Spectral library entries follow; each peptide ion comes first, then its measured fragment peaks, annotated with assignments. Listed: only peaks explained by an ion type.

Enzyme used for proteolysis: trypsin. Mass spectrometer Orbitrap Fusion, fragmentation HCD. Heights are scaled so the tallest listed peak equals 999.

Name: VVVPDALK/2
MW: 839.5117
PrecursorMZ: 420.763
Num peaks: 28
129.102 97 y_1-H2O+
130.086 50 y_1-NH3+
147.113 144 y_1+
157.134 32 int AL-CO
169.134 37 int VP-CO
171.149 999 a_2+
185.092 25 int PD-CO
185.128 18 int AL
187.071 17 int DA
197.128 28 int VP
199.144 510 b_2+
213.087 241 int PD
242.186 25 y_2-H2O+
260.197 102 y_2+
272.161 70 y_5++
284.124 650 int PDA
300.155 12 int DAL
312.155 55 int VPD
331.234 206 y_3+
383.192 141 int VPDA
397.208 183 int PDAL
429.235 14 y_4-NH3+
446.261 88 y_4+
525.303 27 y_5-H2O+
543.314 508 y_5+
624.371 19 y_6-H2O+
642.382 207 y_6+
741.449 30 y_7+
Chance of being right: 0.99

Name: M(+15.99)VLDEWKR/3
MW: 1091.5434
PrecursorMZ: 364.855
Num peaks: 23
112.087 52 R-NH3 immonium
158.093 79 y_1-NH3+
159.092 750 W immonium
175.119 999 y_1+
183.113 105 b_2-CH4SO+
201.124 136 int LD-CO
217.082 85 int DE-CO
219.116 182 a_2+
229.119 104 int LD
236.637 103 y_3-NH3++
245.077 56 int DE
245.151 93 y_3++
286.188 217 y_2-NH3+
300.667 219 y_4-H2O++
303.214 636 y_2+
367.185 80 y_5++
411.224 97 b_4-CH4SO+
472.268 67 y_3-NH3+
489.293 395 y_3+
600.323 110 y_4-H2O+
618.336 422 y_4+
715.350 74 y_5-H2O+
733.361 324 y_5+
Chance of being right: 0.99

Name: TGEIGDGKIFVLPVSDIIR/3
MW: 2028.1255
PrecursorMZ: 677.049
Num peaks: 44
159.076 125 b_2+
169.134 104 int PV-CO
175.119 78 y_1+
186.124 42 int GK
187.071 29 int GE
197.128 64 int PV
219.149 36 int FV-CO
243.134 17 int EI
247.144 27 int FV
260.124 30 a_3+
261.160 19 int IF
270.109 26 b_3-H2O+
271.177 20 y_2-NH3+
284.160 21 int PVS
288.119 264 b_3+
316.151 16 int SDI
358.172 23 int GDGK
360.228 20 int IFV
399.188 54 int PVSD
400.237 164 y_7++
401.204 32 b_4+
401.287 129 y_3+
456.781 21 y_8++
509.765 19 b_10++
512.272 31 int PVSDI
516.314 27 y_4+
573.254 16 b_6+
603.346 263 y_5+
625.355 18 int PVSDII
702.415 146 y_6+
758.369 55 b_8+
781.454 19 y_7-H2O+
782.445 32 y_7-NH3+
799.467 999 y_7+
853.441 49 b_9-H2O+
871.452 100 b_9+
912.551 163 y_8+
1011.618 56 y_9+
1018.518 101 b_10+
1089.595 16 a_11+
1117.589 87 b_11+
1158.687 121 y_10+
1230.681 25 b_12+
1271.770 42 y_11+
Chance of being right: 0.99